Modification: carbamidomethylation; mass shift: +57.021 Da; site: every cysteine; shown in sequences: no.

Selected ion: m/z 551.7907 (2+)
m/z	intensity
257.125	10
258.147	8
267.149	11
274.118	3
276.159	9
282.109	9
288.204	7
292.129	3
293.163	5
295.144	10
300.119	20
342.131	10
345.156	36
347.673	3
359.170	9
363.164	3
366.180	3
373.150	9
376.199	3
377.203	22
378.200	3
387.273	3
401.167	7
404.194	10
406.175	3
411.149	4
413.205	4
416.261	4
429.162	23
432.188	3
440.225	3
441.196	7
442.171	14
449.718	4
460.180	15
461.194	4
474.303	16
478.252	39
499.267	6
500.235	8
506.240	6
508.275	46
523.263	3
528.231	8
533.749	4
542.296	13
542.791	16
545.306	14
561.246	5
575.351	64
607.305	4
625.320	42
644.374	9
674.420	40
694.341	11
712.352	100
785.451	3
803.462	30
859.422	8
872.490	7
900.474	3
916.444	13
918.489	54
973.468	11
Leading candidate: SPDEVTSVLR, 99%
Mods: none; Monoisotopic mass: 1101.5666 Da; Share of listed intensity explained: 41%; Bond coverage: 8 of 9; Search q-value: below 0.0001; Source protein: Polyketide synthase type I (MXAN_4529, Q1D3S6); Measured neutral mass: 1101.567 Da
Peaks accounted for: 282.109 b3-H2O; 288.204 y2; 300.119 b3; 342.131 internal PDE; 387.273 y3; 401.167 a4; 411.149 b4-H2O; 429.162 b4; 441.196 internal PDEV; 474.303 y4; 499.267 y9-H2O++; 500.235 a5; 508.275 y9++; 528.231 b5; 575.351 y5; 674.420 y6; 785.451 y7-H2O; 803.462 y7; 900.474 y8-H2O; 918.489 y8
Likely interfering peptide: EGGFSFTTEK, 2+, precursor 551.76. Ions: 377.203 y3; 478.252 y4; 625.320 y5; 712.352 y6; 859.422 y7; 916.444 y8; 973.468 y9

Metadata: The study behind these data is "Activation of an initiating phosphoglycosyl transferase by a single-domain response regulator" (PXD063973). Material from Myxococcus xanthus DK 1622 was analysed. Conditions of this sample: strain: DK1622 background; material: cells. Cleaved with trypsin. How were the spectra acquired? On Orbitrap Exploris 480, using HCD.